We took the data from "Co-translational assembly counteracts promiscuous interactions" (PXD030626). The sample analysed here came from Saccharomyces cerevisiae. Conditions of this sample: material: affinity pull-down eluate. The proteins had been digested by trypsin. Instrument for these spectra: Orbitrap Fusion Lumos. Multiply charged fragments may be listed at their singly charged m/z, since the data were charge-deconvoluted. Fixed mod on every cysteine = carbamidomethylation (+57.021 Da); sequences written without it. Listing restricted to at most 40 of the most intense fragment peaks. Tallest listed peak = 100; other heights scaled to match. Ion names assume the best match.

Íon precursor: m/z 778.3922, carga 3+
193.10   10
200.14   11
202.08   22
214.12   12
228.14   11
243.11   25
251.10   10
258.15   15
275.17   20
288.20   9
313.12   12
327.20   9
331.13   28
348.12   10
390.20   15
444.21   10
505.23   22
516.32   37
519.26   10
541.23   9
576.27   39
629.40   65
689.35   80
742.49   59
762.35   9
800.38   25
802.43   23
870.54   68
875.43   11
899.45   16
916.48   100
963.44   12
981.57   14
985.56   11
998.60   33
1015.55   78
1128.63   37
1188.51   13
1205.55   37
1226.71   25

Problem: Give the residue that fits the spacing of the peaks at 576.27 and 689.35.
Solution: Gap of 113.08 observed, consistent with residue mass 113.08 for leucine or isoleucine (L/I).

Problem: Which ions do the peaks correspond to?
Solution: 275.17 (y2 +QK); 390.20 (y3 +D); 505.23 (y4 +D); 576.27 (y5 +A); 689.35 (y6 +L); 802.43 (y7 +I); 916.48 (y8 +N); 1015.55 (y9 +V); 1128.63 (y10 +L); 202.08 (b2 +NS); 331.13 (b3 +E); 444.21 (b4 +I); 800.38 (b7 +DQL); 963.44 (b8 +Y); 1205.55 (b10 +NQ); 258.15 (y2-17); 899.45 (y8-17); 313.12 (b3-18); 1188.51 (b10-17); 200.14 (internal-NI-28); 214.12 (internal-VN); 228.14 (internal-NI); 243.11 (internal-NQ); 327.20 (internal-LVN); 519.26 (internal-QLYN)

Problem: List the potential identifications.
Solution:
1) NSEIDQLYNQLVNILADDQK | 99%

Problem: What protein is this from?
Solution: Superkiller protein 3 (SKI3, P17883), residues 217 to 236.

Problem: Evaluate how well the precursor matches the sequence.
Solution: Referenced to the computed m/z of 778.3922, the error is 0.0 ppm.

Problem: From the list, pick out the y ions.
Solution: y2, y3, y4, y5, y6, y7, y8, y9 and y10.